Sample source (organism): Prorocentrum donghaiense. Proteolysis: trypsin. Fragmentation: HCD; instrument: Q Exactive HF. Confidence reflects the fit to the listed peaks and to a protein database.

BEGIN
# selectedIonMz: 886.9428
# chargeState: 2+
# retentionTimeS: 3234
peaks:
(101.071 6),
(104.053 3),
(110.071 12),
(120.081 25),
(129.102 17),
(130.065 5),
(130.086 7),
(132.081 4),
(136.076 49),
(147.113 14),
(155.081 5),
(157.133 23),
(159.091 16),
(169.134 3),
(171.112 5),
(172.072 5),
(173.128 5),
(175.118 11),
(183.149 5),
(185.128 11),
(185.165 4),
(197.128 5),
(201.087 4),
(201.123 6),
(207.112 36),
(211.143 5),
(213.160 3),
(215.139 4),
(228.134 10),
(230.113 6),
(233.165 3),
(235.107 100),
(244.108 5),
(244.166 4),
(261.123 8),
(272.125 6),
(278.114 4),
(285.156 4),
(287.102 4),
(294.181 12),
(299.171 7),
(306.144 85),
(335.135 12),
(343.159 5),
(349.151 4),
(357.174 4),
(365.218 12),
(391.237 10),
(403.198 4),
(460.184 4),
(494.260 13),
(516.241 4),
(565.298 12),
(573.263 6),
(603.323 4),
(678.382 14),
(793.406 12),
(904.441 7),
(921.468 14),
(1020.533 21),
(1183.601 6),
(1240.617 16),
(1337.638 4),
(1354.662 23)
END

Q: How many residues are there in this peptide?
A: Length: 16 residues.

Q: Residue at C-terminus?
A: That is lysine (K).

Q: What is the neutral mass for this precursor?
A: 1771.871 Da, calculated as (m/z − 1.00728) × 2.

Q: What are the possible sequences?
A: YAAINGYVQDLAEAFK (prob. 99%)

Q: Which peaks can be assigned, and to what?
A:
ion	m/z
imm Q	101.071
imm F	120.081
y1-H2O	129.102
y1-NH3	130.086
imm Y	136.076
y1	147.113
internal AI-CO	157.133
internal NG	172.072
internal AI	185.128
internal AE	201.087
a2	207.112
internal IN	228.134
b2	235.107
internal AEA	272.125
internal ING	285.156
y2	294.181
internal AIN	299.171
b3	306.144
internal NGY	335.135
internal VQD	343.159
internal QDL	357.174
y3	365.218
y4	494.260
b5-NH3	516.241
y5	565.298
b6-NH3	573.263
y6	678.382
y7	793.406
y8-NH3	904.441
y8	921.468
y9	1020.533
y10	1183.601
y11	1240.617
y12-NH3	1337.638
y12	1354.662

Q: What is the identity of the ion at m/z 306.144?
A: m/z 306.144, ion b3, the first 3 residues (YAA), charge 1+.

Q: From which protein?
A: COP9 signalosome complex subunit 3 (PCOR1329_LOCUS30749, A0ABN9SM58, Prorocentrum cordatum), residues 255 to 270.

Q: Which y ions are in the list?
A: y1, y2, y3, y4, y5, y6, y7, y8, y9, y10, y11 and y12.